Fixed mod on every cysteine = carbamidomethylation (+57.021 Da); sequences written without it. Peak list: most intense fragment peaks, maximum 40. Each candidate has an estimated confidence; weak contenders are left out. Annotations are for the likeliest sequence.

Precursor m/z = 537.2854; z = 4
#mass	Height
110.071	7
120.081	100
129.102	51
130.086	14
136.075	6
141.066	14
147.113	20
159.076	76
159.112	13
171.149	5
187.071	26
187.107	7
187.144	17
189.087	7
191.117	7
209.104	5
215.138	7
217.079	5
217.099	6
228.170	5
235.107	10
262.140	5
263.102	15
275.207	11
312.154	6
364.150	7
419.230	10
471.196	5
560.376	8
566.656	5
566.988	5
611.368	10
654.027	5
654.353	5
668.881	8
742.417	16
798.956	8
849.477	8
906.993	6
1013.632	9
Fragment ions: {"y1": 147.113, "y2": 275.207, "y5": 560.376, "y9": 1013.632, "y11 2+": 611.368, "y12 2+": 668.881, "y13 2+": 742.417, "y14 2+": 798.956, "y15 2+": 849.477, "y15 3+": 566.656, "y16 2+": 906.993, "y17 3+": 654.027, "b2": 187.071, "y1-H2O": 129.102, "y1-NH3": 130.086, "a2": 159.076, "SV-CO internal": 159.112, "SV internal": 187.107, "TL-CO internal": 187.144, "HA internal": 209.104, "TL internal": 215.138, "VK internal": 228.170, "FD-CO internal": 235.107, "FD internal": 263.102, "FDT internal": 364.150, "FDHA internal": 471.196, "immonium H": 110.071, "immonium F": 120.081, "y15 3+ 13C": 566.988}
Best candidate: DAFDTLFDHAPDKLSVVKK
How sure: confident
Modified residues: none; Molecular formula: C98H152N24O30; Monoisotopic mass: 2145.1106 Da; Error: +0.9 ppm; Matched intensity: 86%; Bond coverage: 11 of 18; Protein: Beta-parvin (PARVB, Q9HBI1); Position in protein: 240-258; Species: Homo sapiens; Neutral mass: 2145.112 Da; Residues whose order the peaks leave open: D1-A2, H9-A10, P11-L14, S15-V17

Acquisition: Source species: Homo sapiens. Recorded for this sample: strain: primary erythroid progenitor (CFU-E) cells; material: whole cell lysate; clinical group: healthy donor; treatment: unstimulated, growth factor deprived; method: label-free LC-MS/MS, Q Exactive. The protease used was trypsin. The fragmentation method was HCD.